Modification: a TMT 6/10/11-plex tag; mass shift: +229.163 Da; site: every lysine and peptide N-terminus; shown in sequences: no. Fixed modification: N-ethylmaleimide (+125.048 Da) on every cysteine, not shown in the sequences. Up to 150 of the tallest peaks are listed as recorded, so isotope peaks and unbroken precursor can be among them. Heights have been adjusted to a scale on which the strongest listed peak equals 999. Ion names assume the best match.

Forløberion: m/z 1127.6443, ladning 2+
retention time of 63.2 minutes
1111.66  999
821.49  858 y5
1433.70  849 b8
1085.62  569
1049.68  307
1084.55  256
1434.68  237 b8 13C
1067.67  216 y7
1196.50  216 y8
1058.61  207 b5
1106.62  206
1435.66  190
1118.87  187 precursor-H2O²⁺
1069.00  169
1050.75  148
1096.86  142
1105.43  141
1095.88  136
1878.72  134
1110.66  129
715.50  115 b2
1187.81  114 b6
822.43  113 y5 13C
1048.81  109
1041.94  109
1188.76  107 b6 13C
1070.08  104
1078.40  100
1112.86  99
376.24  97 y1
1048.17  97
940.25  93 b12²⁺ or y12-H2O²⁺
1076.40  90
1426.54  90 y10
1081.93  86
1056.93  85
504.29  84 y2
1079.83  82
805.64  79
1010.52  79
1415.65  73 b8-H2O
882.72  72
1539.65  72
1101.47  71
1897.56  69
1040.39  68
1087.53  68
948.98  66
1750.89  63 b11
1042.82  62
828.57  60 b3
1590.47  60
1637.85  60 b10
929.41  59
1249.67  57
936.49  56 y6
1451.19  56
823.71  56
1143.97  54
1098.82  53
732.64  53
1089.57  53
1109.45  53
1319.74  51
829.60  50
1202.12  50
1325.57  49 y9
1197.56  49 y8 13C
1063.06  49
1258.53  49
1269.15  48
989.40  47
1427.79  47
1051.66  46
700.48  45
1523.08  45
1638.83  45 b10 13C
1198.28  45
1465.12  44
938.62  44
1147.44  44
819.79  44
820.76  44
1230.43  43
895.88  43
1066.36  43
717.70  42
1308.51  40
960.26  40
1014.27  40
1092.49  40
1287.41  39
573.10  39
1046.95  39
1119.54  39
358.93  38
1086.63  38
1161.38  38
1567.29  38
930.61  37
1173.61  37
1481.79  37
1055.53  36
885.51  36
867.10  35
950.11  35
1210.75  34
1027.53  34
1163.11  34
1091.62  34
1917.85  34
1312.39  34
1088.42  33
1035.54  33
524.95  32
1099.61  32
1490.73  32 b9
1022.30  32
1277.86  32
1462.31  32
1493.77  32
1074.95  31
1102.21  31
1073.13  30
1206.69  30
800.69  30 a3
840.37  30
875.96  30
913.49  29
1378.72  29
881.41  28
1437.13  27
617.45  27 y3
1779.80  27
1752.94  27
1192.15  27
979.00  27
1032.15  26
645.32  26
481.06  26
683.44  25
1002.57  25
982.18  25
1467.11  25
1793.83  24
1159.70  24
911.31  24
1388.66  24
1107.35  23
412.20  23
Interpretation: QKITEEMDGFLQK
Est. probability: 0.99
Molecular formula: C92[13C]12H171N20[15N]3O29S
Protein's organism: Mus musculus
Measured neutral mass: 2253.274 Da

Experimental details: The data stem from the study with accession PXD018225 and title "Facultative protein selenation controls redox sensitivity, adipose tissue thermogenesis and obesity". The sample was obtained from Mus musculus. Proteolytic enzyme: trypsin. Precursors were fragmented using CID; instrument: LTQ Orbitrap Velos. Fragment tolerance: 0.5 m/z.